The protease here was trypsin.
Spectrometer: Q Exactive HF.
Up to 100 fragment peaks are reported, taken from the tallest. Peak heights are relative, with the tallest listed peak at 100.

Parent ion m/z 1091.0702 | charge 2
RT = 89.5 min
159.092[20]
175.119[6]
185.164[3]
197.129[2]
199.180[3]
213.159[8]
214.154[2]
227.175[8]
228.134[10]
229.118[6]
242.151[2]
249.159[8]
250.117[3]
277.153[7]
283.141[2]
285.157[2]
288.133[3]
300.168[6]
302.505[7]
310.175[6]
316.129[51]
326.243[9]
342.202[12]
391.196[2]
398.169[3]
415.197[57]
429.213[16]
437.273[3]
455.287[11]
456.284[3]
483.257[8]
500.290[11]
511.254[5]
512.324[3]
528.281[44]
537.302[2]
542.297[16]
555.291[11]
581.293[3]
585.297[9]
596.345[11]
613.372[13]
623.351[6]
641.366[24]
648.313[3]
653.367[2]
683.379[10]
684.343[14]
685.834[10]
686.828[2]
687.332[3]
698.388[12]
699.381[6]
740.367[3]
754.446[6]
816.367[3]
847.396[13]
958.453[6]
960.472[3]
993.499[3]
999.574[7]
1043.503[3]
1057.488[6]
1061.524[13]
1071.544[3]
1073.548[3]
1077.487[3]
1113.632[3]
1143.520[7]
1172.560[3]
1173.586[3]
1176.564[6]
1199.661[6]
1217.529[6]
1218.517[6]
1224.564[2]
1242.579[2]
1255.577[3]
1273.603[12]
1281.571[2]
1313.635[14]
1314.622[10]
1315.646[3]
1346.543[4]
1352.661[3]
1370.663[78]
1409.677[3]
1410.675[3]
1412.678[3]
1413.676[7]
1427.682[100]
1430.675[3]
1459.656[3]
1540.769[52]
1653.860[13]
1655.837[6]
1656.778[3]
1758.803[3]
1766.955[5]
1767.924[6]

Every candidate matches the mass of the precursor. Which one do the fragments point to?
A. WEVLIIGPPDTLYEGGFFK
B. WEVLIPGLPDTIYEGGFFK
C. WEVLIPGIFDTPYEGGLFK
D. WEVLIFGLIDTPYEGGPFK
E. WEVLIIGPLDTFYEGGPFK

Answer: A
Totals of matched b and y ions: 18 for A, 14 for B, 8 for C, 7 for D and 12 for E.

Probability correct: 99%
Identified fragments: 159.092 [imm(W)], 185.164 [VL-CO internal], 199.180 [LI-CO internal], 213.159 [VL internal], 227.175 [LI internal], 229.118 [EV internal], 277.153 [y2-NH3], 288.133 [a2], 316.129 [b2], 326.243 [VLI internal], 342.202 [EVL internal], 415.197 [b3], 455.287 [EVLI internal], 528.281 [b4], 555.291 [y5], 613.372 [a5], 623.351 [b5-H2O], 641.366 [b5], 684.343 [y6], 685.834 [y12²⁺], 687.332 [PPDTLY internal], 754.446 [b6], 847.396 [y7], 960.472 [y8], 1061.524 [y9], 1176.564 [y10], 1273.603 [y11], 1352.661 [y12-H2O], 1370.663 [y12], 1409.677 [y13-H2O], 1410.675 [y13-NH3], 1427.682 [y13], 1540.769 [y14], 1653.860 [y15], 1766.955 [y16]